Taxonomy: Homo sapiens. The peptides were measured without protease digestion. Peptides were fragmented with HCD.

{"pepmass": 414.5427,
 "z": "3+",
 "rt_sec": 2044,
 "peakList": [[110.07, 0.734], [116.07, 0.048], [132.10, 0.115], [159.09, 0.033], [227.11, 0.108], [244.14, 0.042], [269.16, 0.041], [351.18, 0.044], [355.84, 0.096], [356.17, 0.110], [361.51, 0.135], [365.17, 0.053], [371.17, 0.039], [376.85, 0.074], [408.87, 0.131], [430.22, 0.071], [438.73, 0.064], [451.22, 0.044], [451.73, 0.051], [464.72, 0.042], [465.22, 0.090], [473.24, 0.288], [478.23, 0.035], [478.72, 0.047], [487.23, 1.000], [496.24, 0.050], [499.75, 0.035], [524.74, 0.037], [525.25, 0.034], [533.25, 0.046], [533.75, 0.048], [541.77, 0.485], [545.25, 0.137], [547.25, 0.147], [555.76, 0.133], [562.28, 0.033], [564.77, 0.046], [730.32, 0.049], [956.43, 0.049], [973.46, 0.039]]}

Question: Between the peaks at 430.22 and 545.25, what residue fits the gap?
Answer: The step is 115.03; aspartate (D) has residue mass 115.03 and matches it.

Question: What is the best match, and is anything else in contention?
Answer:
  SRWDRGTNHL (0.99)

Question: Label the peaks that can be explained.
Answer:
imm(H) 110.07
y1 132.10
imm(W) 159.09
b2-NH3 227.11
b2 244.14
y2 269.16
b5++ 351.18
b6-NH3++ 371.17
prec-NH3+++ 408.87
b3 430.22
b8-H2O++ 478.23
b8-NH3++ 478.72
b8++ 487.23
y8++ 499.75
b4 545.25
b9-NH3++ 547.25
b9++ 555.76
b8-NH3 956.43
b8 973.46